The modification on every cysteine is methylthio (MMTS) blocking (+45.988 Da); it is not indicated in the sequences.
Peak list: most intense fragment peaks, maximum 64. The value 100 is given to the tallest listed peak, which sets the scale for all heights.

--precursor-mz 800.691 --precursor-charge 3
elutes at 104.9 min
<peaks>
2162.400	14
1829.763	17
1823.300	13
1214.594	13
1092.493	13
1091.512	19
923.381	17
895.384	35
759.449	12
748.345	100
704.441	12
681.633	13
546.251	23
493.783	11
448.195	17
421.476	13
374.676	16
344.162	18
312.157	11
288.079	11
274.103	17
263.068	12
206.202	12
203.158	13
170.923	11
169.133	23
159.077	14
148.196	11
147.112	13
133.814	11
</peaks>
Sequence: ESMSLM[Oxidation]DLISADPVM[Oxidation]PSSDGSAK
Reliability: uncertain
Runners-up: ESM[Oxidation]SLMDLISADPVM[Oxidation]PSSDGSAK (uncertain)
The fragments leave the site open.
Measured neutral mass: 2399.051 Da
Identified fragments (top candidate): y8 (748.345), y9 (895.384), y11++ (546.251), PVM[Oxidation] internal (344.162), y9++ (448.195), b8 (923.381), SAD internal (274.103), y8++ (374.676), SA internal (159.077), y1 (147.112), y21++ (1092.493), M[Oxidation]D internal (263.068), DPV internal (312.157)

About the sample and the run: The sample was prepared from Marchantia polymorpha. Proteolytic enzyme: trypsin. Recorded with HCD fragmentation (instrument: Orbitrap Exploris 480).